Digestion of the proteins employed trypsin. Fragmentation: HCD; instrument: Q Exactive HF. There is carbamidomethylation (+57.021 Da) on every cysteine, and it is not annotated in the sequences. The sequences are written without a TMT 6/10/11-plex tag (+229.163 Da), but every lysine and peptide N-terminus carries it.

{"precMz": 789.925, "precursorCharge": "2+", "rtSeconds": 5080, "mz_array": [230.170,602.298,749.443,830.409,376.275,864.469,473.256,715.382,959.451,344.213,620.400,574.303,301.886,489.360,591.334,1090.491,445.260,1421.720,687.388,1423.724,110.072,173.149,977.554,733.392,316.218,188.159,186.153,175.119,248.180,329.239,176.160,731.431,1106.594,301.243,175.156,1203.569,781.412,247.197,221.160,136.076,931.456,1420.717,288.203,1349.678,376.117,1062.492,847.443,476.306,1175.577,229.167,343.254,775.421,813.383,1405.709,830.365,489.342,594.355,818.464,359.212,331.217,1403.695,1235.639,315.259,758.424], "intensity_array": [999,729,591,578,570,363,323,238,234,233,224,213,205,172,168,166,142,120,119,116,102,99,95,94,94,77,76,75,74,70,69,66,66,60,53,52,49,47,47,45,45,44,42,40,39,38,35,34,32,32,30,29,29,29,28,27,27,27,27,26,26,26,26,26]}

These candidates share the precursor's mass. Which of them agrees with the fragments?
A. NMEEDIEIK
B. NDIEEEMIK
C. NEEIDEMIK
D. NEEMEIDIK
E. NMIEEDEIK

Candidate C.

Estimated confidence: 0.99
Peak labels: y1 = 376.275 | y2 = 489.360 | y3 = 620.400 | y4 = 749.443 | y5 = 864.469 | y6 = 977.554 | y7 = 1106.594 | y8 = 1235.639 | b1 = 344.213 | b2 = 473.256 | b3 = 602.298 | b4 = 715.382 | b5 = 830.409 | b6 = 959.451 | b7 = 1090.491 | b8 = 1203.569 | y4-H2O = 731.431 | y5-NH3 = 847.443 | b5-NH3 = 813.383 | a1 = 316.218 | a2 = 445.260 | a3 = 574.303 | a4 = 687.388 | a6 = 931.456 | a7 = 1062.492 | a8 = 1175.577 | prec-NH3²⁺ = 781.412 | internal-DEM = 376.117 | cleaved tag = 230.170